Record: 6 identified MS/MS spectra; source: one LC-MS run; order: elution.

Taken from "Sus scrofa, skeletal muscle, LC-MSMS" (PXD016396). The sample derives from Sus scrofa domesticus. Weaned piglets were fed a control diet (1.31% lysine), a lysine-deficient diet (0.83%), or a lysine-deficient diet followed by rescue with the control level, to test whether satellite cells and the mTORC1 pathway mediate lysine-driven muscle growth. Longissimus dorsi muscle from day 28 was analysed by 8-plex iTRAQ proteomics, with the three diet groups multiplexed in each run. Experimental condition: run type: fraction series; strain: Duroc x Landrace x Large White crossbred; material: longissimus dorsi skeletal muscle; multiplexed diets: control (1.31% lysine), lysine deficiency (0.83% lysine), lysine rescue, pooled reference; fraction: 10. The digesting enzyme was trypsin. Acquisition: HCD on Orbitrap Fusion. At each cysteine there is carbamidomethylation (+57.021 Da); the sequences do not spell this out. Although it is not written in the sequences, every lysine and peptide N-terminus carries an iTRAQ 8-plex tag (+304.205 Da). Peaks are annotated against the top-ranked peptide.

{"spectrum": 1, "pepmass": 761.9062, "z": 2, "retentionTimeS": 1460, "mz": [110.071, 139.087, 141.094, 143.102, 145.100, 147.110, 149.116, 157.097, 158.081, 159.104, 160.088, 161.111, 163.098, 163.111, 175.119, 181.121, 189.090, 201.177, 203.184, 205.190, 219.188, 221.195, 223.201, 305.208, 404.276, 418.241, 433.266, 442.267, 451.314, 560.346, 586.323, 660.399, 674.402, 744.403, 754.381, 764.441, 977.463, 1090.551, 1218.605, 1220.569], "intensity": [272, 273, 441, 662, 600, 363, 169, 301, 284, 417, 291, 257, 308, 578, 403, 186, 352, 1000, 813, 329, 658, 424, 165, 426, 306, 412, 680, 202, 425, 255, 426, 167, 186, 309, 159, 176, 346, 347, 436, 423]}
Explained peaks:
b1: 433.266
y4: 418.241
y1: 175.119
y11: 1090.551
y10: 977.463
Proposed peptide: QIAASSQDSVGR (prob. 0.90)
Protein's organism: Sus scrofa

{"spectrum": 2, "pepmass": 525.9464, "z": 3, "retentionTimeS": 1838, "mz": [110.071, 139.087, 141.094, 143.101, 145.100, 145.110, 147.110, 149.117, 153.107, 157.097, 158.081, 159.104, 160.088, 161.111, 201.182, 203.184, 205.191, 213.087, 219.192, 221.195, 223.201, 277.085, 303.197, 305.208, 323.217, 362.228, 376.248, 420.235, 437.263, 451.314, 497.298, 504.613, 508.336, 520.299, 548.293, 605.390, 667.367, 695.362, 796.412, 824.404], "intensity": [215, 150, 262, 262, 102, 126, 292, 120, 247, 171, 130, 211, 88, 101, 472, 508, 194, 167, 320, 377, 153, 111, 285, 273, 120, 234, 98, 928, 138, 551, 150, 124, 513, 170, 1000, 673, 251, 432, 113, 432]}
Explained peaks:
b2: 548.293
b1: 420.235
y3: 605.390
y1: 451.314
y2: 508.336
b3: 695.362
b4: 824.404
y3^2: 303.197
tag ion: 305.208
a3: 667.367
a2: 520.299
p-64^3: 504.613
a4: 796.412
internal-EM[Oxidation]: 277.085
Proposed peptide: DQFEM[Oxidation]PGK (prob. 0.99)

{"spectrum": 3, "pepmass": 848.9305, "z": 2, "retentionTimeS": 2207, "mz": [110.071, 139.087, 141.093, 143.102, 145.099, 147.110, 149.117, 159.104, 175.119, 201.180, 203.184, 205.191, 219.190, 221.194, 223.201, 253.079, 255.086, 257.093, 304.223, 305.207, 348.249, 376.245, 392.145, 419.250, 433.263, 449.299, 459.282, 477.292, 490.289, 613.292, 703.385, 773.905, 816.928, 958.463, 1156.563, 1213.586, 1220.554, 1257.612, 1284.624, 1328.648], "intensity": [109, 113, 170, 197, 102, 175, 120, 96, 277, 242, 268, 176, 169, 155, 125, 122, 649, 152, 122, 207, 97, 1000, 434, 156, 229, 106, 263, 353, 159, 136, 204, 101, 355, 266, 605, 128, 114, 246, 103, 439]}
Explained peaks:
b1: 376.245
y10-64: 1156.563
p-64^2: 816.928
b2: 477.292
y1: 175.119
y8-64: 958.463
b2-18: 459.282
y11-64: 1257.612
y5-64: 613.292
y10: 1220.554
a2: 449.299
a1: 348.249
Proposed peptide: ATPTPFTPEM[Oxidation]ER (prob. 0.90)

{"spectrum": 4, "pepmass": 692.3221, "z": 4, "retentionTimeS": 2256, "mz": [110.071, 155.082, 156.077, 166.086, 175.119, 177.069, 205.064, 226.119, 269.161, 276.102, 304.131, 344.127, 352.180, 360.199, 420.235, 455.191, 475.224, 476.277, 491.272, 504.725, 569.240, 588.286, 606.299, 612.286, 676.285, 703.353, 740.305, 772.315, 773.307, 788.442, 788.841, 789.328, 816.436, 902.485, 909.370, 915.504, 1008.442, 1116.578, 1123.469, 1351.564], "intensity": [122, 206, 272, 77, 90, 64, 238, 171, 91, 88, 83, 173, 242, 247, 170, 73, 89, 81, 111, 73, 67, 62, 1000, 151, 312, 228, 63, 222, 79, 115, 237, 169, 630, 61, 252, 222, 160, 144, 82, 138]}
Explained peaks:
b3: 606.299
b5: 816.436
y11^2: 676.285
y7: 909.370
y3: 360.199
internal-M[Oxidation]G: 205.064
y14^2: 788.841
b4: 703.353
b6: 915.504
y6: 772.315
internal-PG: 155.082
internal-PMD: 344.127
internal-GAP: 226.119
b1: 420.235
y8: 1008.442
y5: 612.286
y11: 1351.564
imm(H): 110.071
a5: 788.442
b2: 491.272
y1: 175.119
y4: 475.224
internal-M[Oxidation]GA: 276.102
internal-VM[Oxidation]G: 304.131
y9: 1123.469
y8^2: 504.725
y7^2: 455.191
internal-PGAPMD: 569.240
internal-M[Oxidation]G-28: 177.069
y13^2: 740.305
b3-18: 588.286
Proposed peptide: DADPLVM[Oxidation]GAPGAPMDVHCHDANR (prob. 0.99)

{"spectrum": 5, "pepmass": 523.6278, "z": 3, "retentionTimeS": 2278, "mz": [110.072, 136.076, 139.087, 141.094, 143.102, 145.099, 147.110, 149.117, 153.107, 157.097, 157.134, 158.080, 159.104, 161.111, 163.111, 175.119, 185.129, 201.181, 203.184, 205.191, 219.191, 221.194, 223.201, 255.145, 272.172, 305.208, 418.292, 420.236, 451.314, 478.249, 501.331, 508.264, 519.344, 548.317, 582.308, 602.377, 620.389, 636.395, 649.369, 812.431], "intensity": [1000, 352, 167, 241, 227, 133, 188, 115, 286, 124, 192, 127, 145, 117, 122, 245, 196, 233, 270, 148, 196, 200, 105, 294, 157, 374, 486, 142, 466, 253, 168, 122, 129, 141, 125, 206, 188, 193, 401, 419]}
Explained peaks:
imm(H): 110.072
b1: 418.292
y6: 812.431
y5: 649.369
imm(Y): 136.076
y2-17: 255.145
y1: 175.119
b3-18: 602.377
b3: 620.389
b2-18: 501.331
y2: 272.172
y4: 548.317
b2: 519.344
Proposed peptide: ITTHYTIYPR (prob. 0.99)

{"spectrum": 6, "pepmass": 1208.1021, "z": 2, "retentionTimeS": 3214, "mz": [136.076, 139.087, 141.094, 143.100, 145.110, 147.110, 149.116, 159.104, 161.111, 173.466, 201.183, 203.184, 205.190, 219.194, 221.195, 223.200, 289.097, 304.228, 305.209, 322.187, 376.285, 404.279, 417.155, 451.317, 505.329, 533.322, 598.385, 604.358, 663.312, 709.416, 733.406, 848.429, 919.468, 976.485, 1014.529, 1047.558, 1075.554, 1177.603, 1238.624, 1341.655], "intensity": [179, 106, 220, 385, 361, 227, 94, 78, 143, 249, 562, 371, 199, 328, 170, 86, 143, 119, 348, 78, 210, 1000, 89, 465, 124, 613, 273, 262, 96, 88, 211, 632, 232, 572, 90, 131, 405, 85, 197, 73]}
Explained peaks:
b1: 404.279
b5: 848.429
b2: 533.322
b7: 976.485
y1: 451.317
b8: 1075.554
tag ion: 305.209
y2: 598.385
b3: 604.358
b6: 919.468
b4: 733.406
a1: 376.285
b9: 1238.624
imm(Y): 136.076
internal-CQ: 289.097
a8: 1047.558
a2: 505.329
y5: 1014.529
internal-CQQ: 417.155
y3-17: 709.416
y6: 1177.603
Proposed peptide: VEAEDAGVYYCQQFK (prob. 0.99)